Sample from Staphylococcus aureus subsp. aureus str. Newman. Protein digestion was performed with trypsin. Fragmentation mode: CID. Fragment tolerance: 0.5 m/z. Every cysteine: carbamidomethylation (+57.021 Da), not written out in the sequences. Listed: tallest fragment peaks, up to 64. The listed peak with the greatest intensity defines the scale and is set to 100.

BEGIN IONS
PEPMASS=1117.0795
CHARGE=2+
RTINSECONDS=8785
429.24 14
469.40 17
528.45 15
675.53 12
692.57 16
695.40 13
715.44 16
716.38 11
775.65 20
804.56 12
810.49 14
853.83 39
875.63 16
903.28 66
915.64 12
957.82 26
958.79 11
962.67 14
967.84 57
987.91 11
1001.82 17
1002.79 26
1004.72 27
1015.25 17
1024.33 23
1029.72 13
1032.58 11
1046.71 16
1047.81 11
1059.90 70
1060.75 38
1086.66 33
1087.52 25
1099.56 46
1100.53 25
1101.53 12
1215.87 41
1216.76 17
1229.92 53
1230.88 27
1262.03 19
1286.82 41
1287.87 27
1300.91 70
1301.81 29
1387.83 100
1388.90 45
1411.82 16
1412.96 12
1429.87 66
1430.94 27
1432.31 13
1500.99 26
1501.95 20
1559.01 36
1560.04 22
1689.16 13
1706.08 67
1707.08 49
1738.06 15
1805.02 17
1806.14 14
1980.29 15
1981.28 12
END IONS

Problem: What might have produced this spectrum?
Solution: ETLFNQITAEEFDLISGLGK[+8.0142] (prob. 0.99)

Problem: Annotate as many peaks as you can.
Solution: 469.40 y5 | 695.40 y7 | 715.44 b6-H2O | 810.49 y8 | 957.82 y9 | 958.79 y9 13C | 1001.82 b9-NH3 | 1086.66 y10 | 1087.52 y10 13C | 1215.87 y11 | 1216.76 y11 13C | 1286.82 y12 | 1287.87 y12 13C | 1387.83 y13 | 1388.90 y13 13C | 1500.99 y14 | 1501.95 y14 13C

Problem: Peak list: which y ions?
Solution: y5, y7, y8, y9, y10, y11, y12, y13 and y14.

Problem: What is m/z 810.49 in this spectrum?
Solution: Peak at m/z 810.49, assigned y8: the last 8 residues (DLISGLGK), charge 1+.

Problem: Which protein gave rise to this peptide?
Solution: Uncharacterized protein (NWMN_2045, A0A0H3K9S4), residues 115 to 134.

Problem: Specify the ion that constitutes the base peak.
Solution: Ion: y13. m/z: 1387.83. Corresponds to the last 13 residues (TAEEFDLISGLGK), charge 1+.